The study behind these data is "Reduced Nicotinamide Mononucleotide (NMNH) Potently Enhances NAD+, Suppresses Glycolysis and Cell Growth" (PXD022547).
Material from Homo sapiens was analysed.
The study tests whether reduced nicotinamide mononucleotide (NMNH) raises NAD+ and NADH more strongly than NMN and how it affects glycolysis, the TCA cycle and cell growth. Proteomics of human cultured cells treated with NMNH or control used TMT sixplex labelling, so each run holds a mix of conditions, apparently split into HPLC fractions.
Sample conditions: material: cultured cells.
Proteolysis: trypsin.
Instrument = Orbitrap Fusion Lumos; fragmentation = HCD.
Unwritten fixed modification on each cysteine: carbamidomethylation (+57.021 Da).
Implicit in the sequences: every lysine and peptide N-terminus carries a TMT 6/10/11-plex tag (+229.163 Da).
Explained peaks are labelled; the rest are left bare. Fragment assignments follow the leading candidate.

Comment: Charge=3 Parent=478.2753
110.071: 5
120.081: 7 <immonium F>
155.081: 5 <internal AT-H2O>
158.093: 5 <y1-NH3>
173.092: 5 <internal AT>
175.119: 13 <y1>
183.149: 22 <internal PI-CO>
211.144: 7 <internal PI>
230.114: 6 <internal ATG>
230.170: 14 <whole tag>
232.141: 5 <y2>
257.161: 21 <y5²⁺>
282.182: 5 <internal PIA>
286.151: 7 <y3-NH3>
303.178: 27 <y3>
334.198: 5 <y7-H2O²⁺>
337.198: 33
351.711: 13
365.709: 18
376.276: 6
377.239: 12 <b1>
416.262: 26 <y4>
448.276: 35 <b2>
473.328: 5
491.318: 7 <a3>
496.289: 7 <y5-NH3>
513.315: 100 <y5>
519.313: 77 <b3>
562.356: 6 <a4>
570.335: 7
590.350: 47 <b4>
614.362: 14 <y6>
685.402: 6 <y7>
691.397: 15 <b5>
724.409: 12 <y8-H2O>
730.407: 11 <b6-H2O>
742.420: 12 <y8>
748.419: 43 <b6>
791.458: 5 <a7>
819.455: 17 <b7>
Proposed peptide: FAAATGATPIAGR (confidence 0.99)
PTMs: only the fixed ones
Chemical formula: C61[13C]4H106N17[15N]O18
Theoretical neutral mass: 1431.8037 Da
Matched intensity: 87%
Backbone bonds with an ion: 12 of 12
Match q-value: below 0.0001